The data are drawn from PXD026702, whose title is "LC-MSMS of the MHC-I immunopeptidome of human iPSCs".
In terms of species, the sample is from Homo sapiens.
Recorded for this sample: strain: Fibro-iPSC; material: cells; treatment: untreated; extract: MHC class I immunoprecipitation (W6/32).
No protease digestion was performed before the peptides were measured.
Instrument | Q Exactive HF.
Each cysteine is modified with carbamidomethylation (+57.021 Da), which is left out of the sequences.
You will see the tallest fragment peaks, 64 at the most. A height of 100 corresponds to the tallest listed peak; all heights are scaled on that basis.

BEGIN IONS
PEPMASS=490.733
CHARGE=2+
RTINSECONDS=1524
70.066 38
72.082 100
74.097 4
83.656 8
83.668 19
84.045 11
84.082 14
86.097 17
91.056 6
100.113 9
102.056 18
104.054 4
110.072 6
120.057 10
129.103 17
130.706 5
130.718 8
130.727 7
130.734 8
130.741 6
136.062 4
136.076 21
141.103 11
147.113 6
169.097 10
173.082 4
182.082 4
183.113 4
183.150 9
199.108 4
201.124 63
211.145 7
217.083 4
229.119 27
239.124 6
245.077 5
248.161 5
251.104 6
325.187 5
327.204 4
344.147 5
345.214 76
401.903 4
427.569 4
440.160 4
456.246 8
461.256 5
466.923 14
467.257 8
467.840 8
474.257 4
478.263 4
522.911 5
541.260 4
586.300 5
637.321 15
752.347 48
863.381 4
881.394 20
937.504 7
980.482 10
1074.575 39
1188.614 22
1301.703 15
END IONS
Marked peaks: 70.07: immonium P; 72.08: immonium V; 84.05: immonium E-H2O; 84.08: immonium K-NH3; 102.06: immonium E; 129.10: y1-H2O; 136.08: immonium Y; 147.11: y1; 199.11: int. PT; 201.12: a2; 217.08: int. ED-CO; 229.12: b2; 245.08: int. ED; 248.16: y2; 327.20: y3-H2O; 344.15: b3; 345.21: y3; 456.25: y4-H2O; 474.26: y4; 637.32: y5; 752.35: y6; 863.38: y7-H2O; 881.39: y7
Proposed peptide: VEDYEPTK
Chance of being right: 0.99
Mods: none; Calculated mass: 979.4498 Da; Matched intensity: 60%; Backbone bonds with an ion: 7 of 7; Measured neutral mass: 979.451 Da; Order not fixed by the main ion series: none